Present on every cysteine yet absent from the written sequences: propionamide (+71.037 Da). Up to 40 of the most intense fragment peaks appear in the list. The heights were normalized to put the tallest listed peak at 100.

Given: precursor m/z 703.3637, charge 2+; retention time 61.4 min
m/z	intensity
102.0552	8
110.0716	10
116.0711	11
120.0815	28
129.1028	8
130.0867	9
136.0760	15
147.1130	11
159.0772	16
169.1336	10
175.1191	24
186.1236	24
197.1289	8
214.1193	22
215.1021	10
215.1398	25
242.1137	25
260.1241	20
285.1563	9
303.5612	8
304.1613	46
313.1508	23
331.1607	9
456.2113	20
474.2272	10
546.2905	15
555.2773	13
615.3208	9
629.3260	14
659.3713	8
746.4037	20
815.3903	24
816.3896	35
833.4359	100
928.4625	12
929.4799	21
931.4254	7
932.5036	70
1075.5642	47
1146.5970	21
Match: TGTAE[+14.0157]VSSILEER (90%)
Mods: methylation on E5 | Molecular formula: C58H100N16O24 | Monoisotopic mass: 1404.7096 Da | Mass error: +2.3 ppm | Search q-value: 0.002 | Source protein: ATP synthase F(1) complex subunit alpha, mitochondrial (ATP5F1A, P19483) | Residues: 46-58 | Protein's organism: Bos taurus
Labelled peaks: Imm-E = 102.0552 | b2 = 159.0772 | y1 = 175.1191 | int. AE[+14.0157] = 215.1021 | b3-H2O = 242.1137 | b3 = 260.1241 | y2 = 304.1613 | b4-H2O = 313.1508 | b4 = 331.1607 | b5-H2O = 456.2113 | y4 = 546.2905 | b6-H2O = 555.2773 | y11-H2O++ = 615.3208 | y5 = 659.3713 | y6 = 746.4037 | y7 = 833.4359 | y8 = 932.5036 | y9 = 1075.5642 | y10 = 1146.5970

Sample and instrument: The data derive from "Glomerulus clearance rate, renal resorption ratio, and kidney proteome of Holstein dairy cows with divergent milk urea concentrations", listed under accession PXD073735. Sample species: Bos taurus. Sample details: strain: German Holstein; material: kidney cortex and medulla; medium: total mixed ration, 15% crude protein. Enzymatic digestion was performed using trypsin. The mass spectrometer was Q Exactive HF.